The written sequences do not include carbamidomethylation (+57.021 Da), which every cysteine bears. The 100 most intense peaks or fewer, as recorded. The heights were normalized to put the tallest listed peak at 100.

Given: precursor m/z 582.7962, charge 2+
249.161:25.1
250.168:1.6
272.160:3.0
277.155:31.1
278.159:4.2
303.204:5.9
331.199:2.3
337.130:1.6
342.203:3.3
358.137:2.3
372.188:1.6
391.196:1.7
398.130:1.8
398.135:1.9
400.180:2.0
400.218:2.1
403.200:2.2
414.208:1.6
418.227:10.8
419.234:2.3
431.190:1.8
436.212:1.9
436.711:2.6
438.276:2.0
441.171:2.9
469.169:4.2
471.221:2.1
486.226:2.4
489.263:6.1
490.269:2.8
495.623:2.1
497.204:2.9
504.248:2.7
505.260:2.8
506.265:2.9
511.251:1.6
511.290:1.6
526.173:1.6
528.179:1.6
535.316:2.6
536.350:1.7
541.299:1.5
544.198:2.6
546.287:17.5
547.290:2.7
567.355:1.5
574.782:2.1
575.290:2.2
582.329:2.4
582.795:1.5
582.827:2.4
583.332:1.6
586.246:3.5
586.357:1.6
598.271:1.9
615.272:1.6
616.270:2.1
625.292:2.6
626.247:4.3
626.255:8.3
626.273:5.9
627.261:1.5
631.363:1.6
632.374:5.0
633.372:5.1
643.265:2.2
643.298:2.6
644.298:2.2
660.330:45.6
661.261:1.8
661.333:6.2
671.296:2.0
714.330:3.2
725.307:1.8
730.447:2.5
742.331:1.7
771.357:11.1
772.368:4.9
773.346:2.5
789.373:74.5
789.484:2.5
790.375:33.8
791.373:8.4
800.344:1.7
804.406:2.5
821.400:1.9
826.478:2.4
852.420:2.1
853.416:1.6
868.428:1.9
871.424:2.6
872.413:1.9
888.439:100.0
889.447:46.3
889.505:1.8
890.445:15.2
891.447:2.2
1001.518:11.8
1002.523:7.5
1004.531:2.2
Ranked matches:
1) YLVENGADGVK: 99%
PTMs: none
Calculated mass: 1163.5823 Da
Share of listed intensity explained: 75%
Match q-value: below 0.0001
Measured neutral mass: 1163.578 Da
Ions assigned:
| m/z | ion |
|---|---|
| 888.439 | y9 |
| 789.373 | y8 |
| 889.447 | y9 iso1 |
| 660.330 | y7 |
| 790.375 | y8 iso1 |
| 277.155 | b2 |
| 249.161 | a2 |
| 546.287 | y6 |
| 890.445 | y9 iso2 |
| 1001.518 | y10 |
| 771.357 | y8-H2O |
| 418.227 | y4 |
| 791.373 | y8 iso2 |
| 1002.523 | y10 iso1 |
| 661.333 | y7 iso1 |
| 489.263 | y5 |
| 303.204 | y3 |
| 278.159 | b2 iso1 |
| 342.203 | internal LVE |
| 490.269 | y5 iso1 |
| 505.260 | b4 |
| 547.290 | y6 iso1 |
| 643.298 | y7-NH3 |
| 871.424 | y9-NH3 |
| 419.234 | y4 iso1 |
| 358.137 | internal NGAD |
| 644.298 | y7-NH3 iso1 |
| 891.447 | y9 iso3 |
| 400.218 | y4-H2O |
| 400.180 | internal VENG |
| 436.212 | y9-NH3²⁺ |
| 582.795 | parent²⁺ |

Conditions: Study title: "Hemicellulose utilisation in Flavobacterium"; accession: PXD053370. Derived from Flavobacterium sp. F52. Experimental condition: material: whole cells; medium: minimal A medium with glucose. Digestion: trypsin. For these measurements the instrument was Orbitrap Fusion.